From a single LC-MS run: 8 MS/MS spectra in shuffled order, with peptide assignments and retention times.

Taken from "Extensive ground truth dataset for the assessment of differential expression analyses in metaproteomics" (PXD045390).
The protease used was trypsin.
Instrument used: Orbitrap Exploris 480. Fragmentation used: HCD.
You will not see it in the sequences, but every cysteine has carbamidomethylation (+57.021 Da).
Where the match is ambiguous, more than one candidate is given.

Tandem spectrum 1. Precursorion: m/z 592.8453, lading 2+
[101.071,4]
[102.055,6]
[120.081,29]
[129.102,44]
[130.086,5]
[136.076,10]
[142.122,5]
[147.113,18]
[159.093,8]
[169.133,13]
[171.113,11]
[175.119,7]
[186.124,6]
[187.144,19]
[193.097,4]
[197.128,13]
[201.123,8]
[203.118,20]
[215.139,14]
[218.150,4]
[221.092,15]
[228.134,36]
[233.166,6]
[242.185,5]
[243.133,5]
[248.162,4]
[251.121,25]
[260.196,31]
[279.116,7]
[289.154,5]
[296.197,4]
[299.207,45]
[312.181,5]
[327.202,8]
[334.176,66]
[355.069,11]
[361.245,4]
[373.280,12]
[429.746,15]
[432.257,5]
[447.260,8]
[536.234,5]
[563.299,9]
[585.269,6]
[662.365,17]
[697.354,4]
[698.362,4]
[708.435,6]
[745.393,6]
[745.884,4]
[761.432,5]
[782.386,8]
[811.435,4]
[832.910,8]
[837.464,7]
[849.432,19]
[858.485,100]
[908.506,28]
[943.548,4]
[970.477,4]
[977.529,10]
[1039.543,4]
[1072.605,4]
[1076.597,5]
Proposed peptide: LGGVPVVMLSGR 99%
Fragment ions: {"y1 +R": 175.119, "y4 +LSG": 432.257, "y5 +M": 563.299, "y6 +V": 662.365, "y7 +V": 761.432, "y8 +P": 858.485, "y8(2+)": 429.746, "b2 +LG": 171.113, "b3 +G": 228.134, "b4 +V": 327.202, "a4": 299.207, "VPV internal": 296.197}
tR = 94.2 min

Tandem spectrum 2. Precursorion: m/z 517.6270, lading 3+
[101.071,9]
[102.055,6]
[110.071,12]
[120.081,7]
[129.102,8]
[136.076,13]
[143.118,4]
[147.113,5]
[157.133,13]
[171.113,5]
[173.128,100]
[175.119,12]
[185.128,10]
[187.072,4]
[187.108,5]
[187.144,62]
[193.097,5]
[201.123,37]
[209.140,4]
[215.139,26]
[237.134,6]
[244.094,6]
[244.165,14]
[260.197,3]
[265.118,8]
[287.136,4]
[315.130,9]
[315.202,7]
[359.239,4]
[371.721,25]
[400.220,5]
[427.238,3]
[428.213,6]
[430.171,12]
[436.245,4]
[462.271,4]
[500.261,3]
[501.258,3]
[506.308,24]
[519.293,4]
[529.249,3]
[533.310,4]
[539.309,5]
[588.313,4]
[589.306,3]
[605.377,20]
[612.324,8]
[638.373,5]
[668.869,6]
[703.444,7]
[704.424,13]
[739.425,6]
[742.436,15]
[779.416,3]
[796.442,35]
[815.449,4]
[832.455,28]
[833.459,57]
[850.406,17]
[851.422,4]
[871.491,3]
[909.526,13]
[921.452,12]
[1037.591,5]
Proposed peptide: TLIGEGAIGTVNHIR 99%
Fragment ions: {"y1 +R": 175.119, "y4 +NHI": 539.309, "y5 +V": 638.373, "y6 +T": 739.425, "y7 +G": 796.442, "y8 +I": 909.526, "y10 +GA": 1037.591, "y10(2+)": 519.293, "y12(2+) +GE": 612.324, "y13(2+) +I": 668.869, "b2 +TL": 215.139, "y7-NH3": 779.416, "a2": 187.144, "GEG internal": 244.094, "GEGA internal": 315.130, "Imm-E": 102.055, "Imm-H": 110.071}
Probable co-eluting peptide: TVEGLAFAPK, charge 2, m/z 516.79; its peaks: y1 147.113, b2 201.123, y2 244.165, y3 315.202, y4 462.271, y5 533.310, y8 832.455
tR = 73.2 min

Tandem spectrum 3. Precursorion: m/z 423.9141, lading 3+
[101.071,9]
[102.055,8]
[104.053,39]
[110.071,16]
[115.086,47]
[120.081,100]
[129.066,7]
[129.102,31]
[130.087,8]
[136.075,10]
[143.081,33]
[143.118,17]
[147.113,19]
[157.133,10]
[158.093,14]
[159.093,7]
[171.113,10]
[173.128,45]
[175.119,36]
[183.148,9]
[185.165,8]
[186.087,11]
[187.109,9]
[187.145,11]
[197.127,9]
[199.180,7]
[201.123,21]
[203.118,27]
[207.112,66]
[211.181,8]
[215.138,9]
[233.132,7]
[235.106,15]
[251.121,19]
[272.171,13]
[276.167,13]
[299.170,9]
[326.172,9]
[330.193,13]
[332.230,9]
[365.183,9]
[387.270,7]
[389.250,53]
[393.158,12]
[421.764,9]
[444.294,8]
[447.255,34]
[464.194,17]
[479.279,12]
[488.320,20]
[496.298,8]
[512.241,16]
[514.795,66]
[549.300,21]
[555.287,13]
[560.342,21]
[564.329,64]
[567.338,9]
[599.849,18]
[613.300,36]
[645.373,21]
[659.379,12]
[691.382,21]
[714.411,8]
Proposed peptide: AAVADRLEGLVR 99%
Fragment ions: {"y1 +R": 175.119, "y3 +LV": 387.270, "y4 +G": 444.294, "y7(2+) +RLE": 421.764, "y8(2+) +D": 479.279, "y9(2+) +A": 514.795, "y10(2+) +V": 564.329, "y11(2+) +A": 599.849, "b2 +AA": 143.081, "y1-NH3": 158.093, "a2": 115.086, "Imm-E": 102.055}
Probable co-eluting peptide: FMNAIMLDGKK, charge 3, m/z 423.22; its peaks: y1 147.113, y3 332.230, b3 393.158, y4 447.255, b4 464.194, y5 560.342, y6 691.382
tR = 70.6 min

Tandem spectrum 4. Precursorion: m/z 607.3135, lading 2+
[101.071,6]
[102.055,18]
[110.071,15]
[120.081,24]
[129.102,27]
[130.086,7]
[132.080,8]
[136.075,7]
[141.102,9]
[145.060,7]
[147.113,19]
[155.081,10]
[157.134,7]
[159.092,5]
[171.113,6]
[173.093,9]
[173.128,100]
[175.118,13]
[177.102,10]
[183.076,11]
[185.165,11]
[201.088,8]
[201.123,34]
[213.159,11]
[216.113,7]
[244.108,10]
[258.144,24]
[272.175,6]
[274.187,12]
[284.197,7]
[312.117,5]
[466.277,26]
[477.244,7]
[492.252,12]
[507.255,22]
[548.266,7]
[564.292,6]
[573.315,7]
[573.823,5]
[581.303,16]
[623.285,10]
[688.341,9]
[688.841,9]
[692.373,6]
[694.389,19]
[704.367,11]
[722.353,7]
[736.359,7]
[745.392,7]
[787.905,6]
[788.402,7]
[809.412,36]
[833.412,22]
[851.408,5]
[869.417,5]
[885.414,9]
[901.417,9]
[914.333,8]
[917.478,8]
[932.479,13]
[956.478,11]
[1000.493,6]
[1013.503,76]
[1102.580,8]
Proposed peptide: SLGFDIDYRK 99%
Fragment ions: {"y1 +K": 147.113, "y3 +YR": 466.277, "y4 +D": 581.303, "y5 +I": 694.389, "y6 +D": 809.412, "y7 +F": 956.478, "y8 +G": 1013.503, "y8(2+)": 507.255, "b2 +SL": 201.123, "b3 +G": 258.144, "y1-H2O": 129.102, "y1-NH3": 130.086, "a2": 173.128, "LG internal": 171.113, "Imm-F": 120.081, "Imm-Y": 136.075}
tR = 71.2 min

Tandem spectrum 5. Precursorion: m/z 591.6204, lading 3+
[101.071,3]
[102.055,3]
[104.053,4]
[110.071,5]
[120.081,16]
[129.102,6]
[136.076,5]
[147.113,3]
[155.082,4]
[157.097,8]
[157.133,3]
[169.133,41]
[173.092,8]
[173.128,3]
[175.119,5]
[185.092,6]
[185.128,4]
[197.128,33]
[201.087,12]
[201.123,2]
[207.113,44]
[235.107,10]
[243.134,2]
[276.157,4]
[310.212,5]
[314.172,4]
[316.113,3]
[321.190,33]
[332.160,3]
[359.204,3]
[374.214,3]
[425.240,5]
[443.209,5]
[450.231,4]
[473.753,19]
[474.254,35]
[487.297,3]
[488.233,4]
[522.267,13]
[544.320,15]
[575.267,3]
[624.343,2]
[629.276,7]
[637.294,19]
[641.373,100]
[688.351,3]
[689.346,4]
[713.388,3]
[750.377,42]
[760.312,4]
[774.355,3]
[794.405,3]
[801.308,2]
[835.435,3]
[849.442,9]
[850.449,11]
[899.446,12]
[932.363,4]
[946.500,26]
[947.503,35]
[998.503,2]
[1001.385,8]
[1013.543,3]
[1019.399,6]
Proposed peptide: AEIEGEMGDSLPGLQAR 98%
Fragment ions: {"y1 +R": 175.119, "y3 +QA": 374.214, "y4 +L": 487.297, "y5 +G": 544.320, "y6 +P": 641.373, "y6(2+)": 321.190, "y10": 1013.543, "b2 +AE": 201.087, "b3 +I": 314.172, "b4 +E": 443.209, "b6 +GE": 629.276, "b7 +M": 760.312, "b9 +GD": 932.363, "b10 +S": 1019.399, "y6-NH3": 624.343, "b10-H2O": 1001.385, "a2": 173.092, "EGE internal": 316.113, "Imm-Q": 101.071, "Imm-E": 102.055, "Imm-M": 104.053}
Probable co-eluting peptide: SPFGTFHVPNISPDEK, charge 3, m/z 591.29; its peaks: y1 147.113, b2 185.092, y2 276.157, b3 332.160, y4 488.233, y5 575.267, b6 637.294, y6 688.351, b7 774.355, y8 899.446
tR = 90.9 min

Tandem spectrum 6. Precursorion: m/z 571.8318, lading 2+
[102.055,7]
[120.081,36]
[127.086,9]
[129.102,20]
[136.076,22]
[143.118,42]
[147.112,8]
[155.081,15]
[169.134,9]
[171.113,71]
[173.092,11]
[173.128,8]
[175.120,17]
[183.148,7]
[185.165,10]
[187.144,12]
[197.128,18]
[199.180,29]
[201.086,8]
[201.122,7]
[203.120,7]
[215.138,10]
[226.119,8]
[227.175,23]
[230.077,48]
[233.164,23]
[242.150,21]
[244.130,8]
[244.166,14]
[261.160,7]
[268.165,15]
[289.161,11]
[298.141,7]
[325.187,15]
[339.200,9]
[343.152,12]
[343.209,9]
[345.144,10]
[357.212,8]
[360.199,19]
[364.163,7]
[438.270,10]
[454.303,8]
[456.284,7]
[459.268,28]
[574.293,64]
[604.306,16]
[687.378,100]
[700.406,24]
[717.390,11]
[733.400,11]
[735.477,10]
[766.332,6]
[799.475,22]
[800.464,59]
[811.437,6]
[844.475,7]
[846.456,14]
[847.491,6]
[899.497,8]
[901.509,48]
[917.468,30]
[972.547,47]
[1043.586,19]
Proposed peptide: VAATLLDVAGGR 99%
Fragment ions: {"y1 +R": 175.120, "y3 +GG": 289.161, "y4 +A": 360.199, "y5 +V": 459.268, "y6 +D": 574.293, "y7 +L": 687.378, "y8 +L": 800.464, "y9 +T": 901.509, "y10 +A": 972.547, "y11 +A": 1043.586, "b2 +VA": 171.113, "b3 +A": 242.150, "b5 +TL": 456.284, "b4-H2O": 325.187, "b5-H2O": 438.270, "a2": 143.118, "AT-H2O internal": 155.081, "AT internal": 173.092, "TL-CO internal": 187.144, "TL-H2O internal": 197.128, "LL-CO internal": 199.180, "TL internal": 215.138, "AAT-H2O internal": 226.119, "LL internal": 227.175, "AAT internal": 244.130, "AATL internal": 357.212}
tR = 81.2 min

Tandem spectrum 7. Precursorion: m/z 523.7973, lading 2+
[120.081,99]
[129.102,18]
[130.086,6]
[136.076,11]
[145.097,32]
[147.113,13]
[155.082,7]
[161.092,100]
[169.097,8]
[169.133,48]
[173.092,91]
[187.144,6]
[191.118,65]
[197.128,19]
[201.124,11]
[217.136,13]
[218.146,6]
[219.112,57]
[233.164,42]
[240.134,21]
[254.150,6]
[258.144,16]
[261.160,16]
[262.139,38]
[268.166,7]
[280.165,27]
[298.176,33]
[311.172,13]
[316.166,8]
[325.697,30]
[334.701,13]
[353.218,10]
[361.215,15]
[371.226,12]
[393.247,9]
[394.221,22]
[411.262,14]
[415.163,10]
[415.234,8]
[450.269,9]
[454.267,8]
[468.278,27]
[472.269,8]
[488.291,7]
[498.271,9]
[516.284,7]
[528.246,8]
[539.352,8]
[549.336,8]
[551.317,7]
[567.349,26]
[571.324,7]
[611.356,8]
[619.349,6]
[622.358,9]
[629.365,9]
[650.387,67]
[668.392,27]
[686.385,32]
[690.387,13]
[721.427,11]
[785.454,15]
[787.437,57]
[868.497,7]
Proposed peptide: FAPVTLGVTAA 99%
Fragment ions: {"y2 +AA": 161.092, "y3 +T": 262.139, "b2 +FA": 219.112, "b3 +P": 316.166, "b4 +V": 415.234, "b5 +T": 516.284, "b6 +L": 629.365, "b7 +G": 686.385, "b8 +V": 785.454, "b5-H2O": 498.271, "b6-H2O": 611.356, "b9-H2O": 868.497, "a2": 191.118, "GVT-H2O internal": 240.134, "GVT internal": 258.144, "APV internal": 268.166, "PVT-H2O internal": 280.165, "PVT internal": 298.176, "VTLG internal": 371.226, "PVTL internal": 411.262, "PVTLG internal": 468.278, "PVTLGV internal": 567.349, "Imm-F": 120.081}
tR = 109.0 min

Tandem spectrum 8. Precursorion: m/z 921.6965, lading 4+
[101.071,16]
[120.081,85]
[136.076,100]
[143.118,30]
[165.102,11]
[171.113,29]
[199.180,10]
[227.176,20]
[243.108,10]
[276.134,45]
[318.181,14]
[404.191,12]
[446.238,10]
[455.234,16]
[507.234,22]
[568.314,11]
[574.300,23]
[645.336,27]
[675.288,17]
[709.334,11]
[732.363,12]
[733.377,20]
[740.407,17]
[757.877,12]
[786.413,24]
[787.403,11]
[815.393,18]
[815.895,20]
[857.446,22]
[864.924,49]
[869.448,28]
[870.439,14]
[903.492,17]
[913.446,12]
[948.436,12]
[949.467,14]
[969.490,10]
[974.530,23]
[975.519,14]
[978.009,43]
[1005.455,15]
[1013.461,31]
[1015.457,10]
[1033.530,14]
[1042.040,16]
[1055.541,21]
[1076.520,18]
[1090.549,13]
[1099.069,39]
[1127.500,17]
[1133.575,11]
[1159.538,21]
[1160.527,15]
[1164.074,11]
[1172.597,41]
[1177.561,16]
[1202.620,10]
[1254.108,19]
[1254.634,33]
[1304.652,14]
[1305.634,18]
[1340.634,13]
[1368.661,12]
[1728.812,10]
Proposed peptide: AVFQQASSEGATYFNQLIVDDESKSVETALGHGGK 99%
Fragment ions: {"y5": 455.234, "y6 +L": 568.314, "y8 +TA": 740.407, "y9 +E": 869.448, "y11 +SV": 1055.541, "y15(2+)": 757.877, "y16(2+) +D": 815.393, "y17 +V": 1728.812, "y17(2+)": 864.924, "y19(2+) +LI": 978.009, "y20(2+) +Q": 1042.040, "y21(2+) +N": 1099.069, "y22(2+) +F": 1172.597, "y23(2+) +Y": 1254.108, "y24(2+) +T": 1304.652, "y26(2+) +GA": 1368.661, "b2 +AV": 171.113, "b3 +F": 318.181, "b4 +Q": 446.238, "b5 +Q": 574.300, "b6 +A": 645.336, "b7 +S": 732.363, "b9 +SE": 948.436, "b10 +G": 1005.455, "b11 +A": 1076.520, "b12 +T": 1177.561, "b13 +Y": 1340.634, "y19-NH3(2+)": 969.490, "y20-NH3(2+)": 1033.530, "y21-NH3(2+)": 1090.549, "y22-NH3(2+)": 1164.074, "b12-H2O": 1159.538, "b12-NH3": 1160.527, "a2": 143.118, "LI-CO internal": 199.180, "LI internal": 227.176, "NQ internal": 243.108, "FQ internal": 276.134, "FQQ internal": 404.191, "Imm-Q": 101.071, "Imm-F": 120.081, "Imm-Y": 136.076, "y16(2+)+i": 815.895}
tR = 114.4 min